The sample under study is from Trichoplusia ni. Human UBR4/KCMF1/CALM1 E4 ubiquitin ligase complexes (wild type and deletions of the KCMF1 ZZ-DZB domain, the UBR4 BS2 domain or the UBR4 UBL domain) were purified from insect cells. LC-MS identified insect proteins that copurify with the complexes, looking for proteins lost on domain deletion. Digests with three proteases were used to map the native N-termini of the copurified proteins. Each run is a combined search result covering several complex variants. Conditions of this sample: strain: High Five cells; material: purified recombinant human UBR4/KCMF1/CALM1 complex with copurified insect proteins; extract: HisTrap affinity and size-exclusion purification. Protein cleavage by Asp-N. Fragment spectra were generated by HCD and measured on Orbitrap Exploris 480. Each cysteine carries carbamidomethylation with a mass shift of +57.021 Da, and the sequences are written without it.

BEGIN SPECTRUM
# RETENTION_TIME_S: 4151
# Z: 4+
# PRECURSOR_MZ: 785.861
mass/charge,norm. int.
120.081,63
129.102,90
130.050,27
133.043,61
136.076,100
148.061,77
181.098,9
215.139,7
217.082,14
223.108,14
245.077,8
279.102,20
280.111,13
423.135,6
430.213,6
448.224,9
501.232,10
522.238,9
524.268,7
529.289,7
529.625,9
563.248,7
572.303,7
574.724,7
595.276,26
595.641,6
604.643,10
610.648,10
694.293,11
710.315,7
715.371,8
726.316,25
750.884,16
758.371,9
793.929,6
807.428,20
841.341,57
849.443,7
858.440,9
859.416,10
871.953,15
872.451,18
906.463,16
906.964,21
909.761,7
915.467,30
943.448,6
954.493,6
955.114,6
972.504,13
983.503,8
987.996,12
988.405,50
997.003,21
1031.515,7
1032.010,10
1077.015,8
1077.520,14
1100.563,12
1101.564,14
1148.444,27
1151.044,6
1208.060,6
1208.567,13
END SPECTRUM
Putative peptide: DEKQKETIQSKNALESYCFN(deam)MKSTME
Probability correct: 99%
Could also be: n/a
Theoretical neutral mass: 3139.4148 Da
Matched intensity: 77%
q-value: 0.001
Observed mass: 3139.415 Da
Order not fixed by the main ion series: D1-E2, K3-Q4, K5-E6, S10-N12, K22-T24
Fragment ions: 136.076 [immonium Y], 148.061 [y1], 120.081 [immonium F], 133.043 [immonium C(cam)], 841.341 [y7], 988.405 [y8], 915.467 [b16++], 1148.444 [y9], 130.050 [y1-H2O], 595.276 [y5], 726.316 [y6], 997.003 [b17++], 906.964 [b16-NH3++], 807.428 [b14++], 279.102 [y2], 872.451 [b15++ isotope], 906.463 [b16-H2O++], 750.884 [b13++], 871.953 [b15++], 1077.520 [b18++ isotope], 1101.564 [b9 isotope], 217.082 [a2], 1208.567 [b20++ isotope], 972.504 [b8], 1100.563 [b9], 987.996 [b17-H2O++], 610.648 [b16+++], 501.232 [b4], 859.416 [b7], 522.238 [FN(deam)MK internal], 448.224 [MKST internal], 758.371 [b6], 1077.015 [b18++], 245.077 [b2], 715.371 [b12++], 215.139 [TI internal], 574.724 [y9++], 430.213 [b7++], 1208.060 [b20++], 423.135 [CFN(deam) internal], 954.493 [b8-H2O]